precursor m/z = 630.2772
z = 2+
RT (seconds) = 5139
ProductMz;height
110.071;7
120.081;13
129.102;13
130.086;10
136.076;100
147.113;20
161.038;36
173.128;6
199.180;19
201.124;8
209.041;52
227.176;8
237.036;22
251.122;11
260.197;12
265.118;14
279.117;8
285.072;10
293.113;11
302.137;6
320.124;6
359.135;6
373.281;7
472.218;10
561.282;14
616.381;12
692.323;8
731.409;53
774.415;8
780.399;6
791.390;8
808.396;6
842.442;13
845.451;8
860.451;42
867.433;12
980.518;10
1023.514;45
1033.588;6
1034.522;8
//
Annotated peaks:
- y1, 147.113
- y2, 260.197
- y3, 373.281
- y5, 616.381
- y6, 731.409
- y7, 860.451
- y8, 1023.514
- b2, 237.036
- y1-H2O, 129.102
- y1-NH3, 130.086
- y7-H2O, 842.442
- a2, 209.041
- internal LI-CO, 199.180
- internal LI, 227.176
- internal YE-CO, 265.118
- internal YE, 293.113
- internal DGW, 359.135
- internal DGWL, 472.218
- imm(Y), 136.076
Best candidate: SC[Methylthio]YEDGWLIK
Posterior probability: 99%
Elemental formula: C56H82N12O17S2
Bonds covered: 7 of 9
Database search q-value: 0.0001
Measured neutral mass: 1258.540 Da
Residues whose order the peaks leave open: S1-C2, G6-W7

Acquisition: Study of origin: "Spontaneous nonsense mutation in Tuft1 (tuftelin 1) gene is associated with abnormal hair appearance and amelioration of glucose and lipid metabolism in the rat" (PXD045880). Sample from Rattus norvegicus. Digestion protease: trypsin. MS instrument: Orbitrap Exploris 480 | fragmentation: HCD.